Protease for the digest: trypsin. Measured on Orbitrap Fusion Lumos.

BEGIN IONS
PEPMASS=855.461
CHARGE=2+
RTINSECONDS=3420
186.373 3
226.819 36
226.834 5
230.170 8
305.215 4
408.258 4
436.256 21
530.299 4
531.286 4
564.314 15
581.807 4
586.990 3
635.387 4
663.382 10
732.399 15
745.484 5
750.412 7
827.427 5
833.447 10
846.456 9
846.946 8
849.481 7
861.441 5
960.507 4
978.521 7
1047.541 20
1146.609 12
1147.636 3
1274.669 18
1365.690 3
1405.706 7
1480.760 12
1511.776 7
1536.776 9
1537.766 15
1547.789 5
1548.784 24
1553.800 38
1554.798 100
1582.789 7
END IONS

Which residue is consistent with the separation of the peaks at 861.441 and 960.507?
Gap 99.066: valine (V), residue mass 99.068.

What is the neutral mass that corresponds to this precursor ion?
It is 1708.907 Da, since (m/z − 1.00728) × 2 gives that value.

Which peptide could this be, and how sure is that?
[TMTpro]-MQVSVETTQGLGR, confident

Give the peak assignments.
305.215 → intact tag
408.258 → a1
436.256 → b1
530.299 → y5
564.314 → b2
635.387 → a3
663.382 → b3
732.399 → y7
750.412 → b4
846.456 → precursor-H2O++
846.946 → precursor-NH3++
849.481 → b5
861.441 → y8
960.507 → y9
978.521 → b6
1047.541 → y10
1146.609 → y11
1274.669 → y12
1365.690 → b10

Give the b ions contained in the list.
b1, b2, b3, b4, b5, b6 and b10.

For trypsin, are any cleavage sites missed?
The peptide contains none.

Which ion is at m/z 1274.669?
m/z 1274.669 is y12: the last 12 residues (QVSVETTQGLGR), charge 1+.

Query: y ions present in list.
y5, y7, y8, y9, y10, y11 and y12.